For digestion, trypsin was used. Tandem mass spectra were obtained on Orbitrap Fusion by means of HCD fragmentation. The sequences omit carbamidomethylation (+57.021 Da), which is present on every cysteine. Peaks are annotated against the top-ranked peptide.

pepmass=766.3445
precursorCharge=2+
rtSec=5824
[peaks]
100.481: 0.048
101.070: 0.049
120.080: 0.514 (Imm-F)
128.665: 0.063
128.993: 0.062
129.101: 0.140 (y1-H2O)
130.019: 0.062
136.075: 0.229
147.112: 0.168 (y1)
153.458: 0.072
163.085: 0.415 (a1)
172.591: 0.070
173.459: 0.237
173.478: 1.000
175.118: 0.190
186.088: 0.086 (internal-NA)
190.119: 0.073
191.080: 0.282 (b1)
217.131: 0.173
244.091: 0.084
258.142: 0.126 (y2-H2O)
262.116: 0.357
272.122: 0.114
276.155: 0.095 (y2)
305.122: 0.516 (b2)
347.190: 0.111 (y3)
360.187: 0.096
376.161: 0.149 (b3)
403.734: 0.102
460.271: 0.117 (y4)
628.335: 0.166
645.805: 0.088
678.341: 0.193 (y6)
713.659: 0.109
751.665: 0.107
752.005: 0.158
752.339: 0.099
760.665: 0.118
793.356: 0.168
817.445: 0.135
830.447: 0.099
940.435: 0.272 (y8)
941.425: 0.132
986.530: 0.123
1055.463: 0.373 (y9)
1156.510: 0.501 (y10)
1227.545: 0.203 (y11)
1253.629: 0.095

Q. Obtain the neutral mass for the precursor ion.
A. Evaluating 2 × (m/z − 1.00728) gives 1530.674 Da.

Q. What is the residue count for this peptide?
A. The peptide has 13 residues.

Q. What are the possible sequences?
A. {"[+43.0058]-FNATDFDSMLAEK": 0.90}

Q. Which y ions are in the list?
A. y1, y2, y3, y4, y6, y8, y9, y10 and y11.

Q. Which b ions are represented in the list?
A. b1, b2 and b3.

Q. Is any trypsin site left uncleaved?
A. No site was missed.

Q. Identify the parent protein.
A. 60S ribosomal l10 (ROHU_022968, A0A498L8B5), residues 192 to 204; the same sequence is also encoded elsewhere (other genes: 1).